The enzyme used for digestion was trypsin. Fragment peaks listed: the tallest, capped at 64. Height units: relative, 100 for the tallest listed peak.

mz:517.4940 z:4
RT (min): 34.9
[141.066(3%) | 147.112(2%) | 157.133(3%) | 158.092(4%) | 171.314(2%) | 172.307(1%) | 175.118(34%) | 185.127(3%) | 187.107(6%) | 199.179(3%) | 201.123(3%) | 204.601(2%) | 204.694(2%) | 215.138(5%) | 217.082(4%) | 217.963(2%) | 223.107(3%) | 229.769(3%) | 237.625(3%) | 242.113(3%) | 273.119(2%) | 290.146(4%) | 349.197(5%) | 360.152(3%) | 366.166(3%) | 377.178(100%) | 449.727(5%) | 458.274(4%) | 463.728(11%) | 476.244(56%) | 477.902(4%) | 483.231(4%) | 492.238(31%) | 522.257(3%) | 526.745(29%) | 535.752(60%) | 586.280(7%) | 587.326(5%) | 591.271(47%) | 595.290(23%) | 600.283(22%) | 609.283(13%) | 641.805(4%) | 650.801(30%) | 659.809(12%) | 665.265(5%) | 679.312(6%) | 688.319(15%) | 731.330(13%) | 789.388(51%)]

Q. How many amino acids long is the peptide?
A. Residue count: 19.

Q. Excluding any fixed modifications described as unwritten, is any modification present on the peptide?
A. No, none.

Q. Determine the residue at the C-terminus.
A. The residue is arginine (R).

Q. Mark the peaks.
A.
158.092	y1-NH3
175.118	y1
187.107	VS internal
201.123	IS internal
217.082	TD internal
237.625	b4 2+
273.119	y2-NH3
290.146	y2
349.197	a3
360.152	y3-NH3
366.166	y7-H2O 2+
377.178	y3
463.728	b8 2+
476.244	y4
483.231	b9-H2O 2+
492.238	b9 2+
526.745	b10-H2O 2+
535.752	b10 2+
587.326	b5
591.271	y5
600.283	b11-H2O 2+
609.283	b11 2+
650.801	b12-H2O 2+
659.809	b12 2+
679.312	b13-H2O 2+
688.319	b13 2+
731.330	y7-H2O
789.388	b7

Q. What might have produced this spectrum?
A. {"RGYPISDHGSFTGTDVSDR": "99%"}

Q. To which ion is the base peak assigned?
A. mz=377.178; ion=y3; description=the last 3 residues (SDR), charge 1+

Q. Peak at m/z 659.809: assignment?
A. The peak at m/z 659.809 comes from b12 2+, that is, the first 12 residues (RGYPISDHGSFT), charge 2+.

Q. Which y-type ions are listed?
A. y1, y2, y3, y4 and y5.

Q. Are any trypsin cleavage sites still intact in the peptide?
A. 1 skipped, after R1.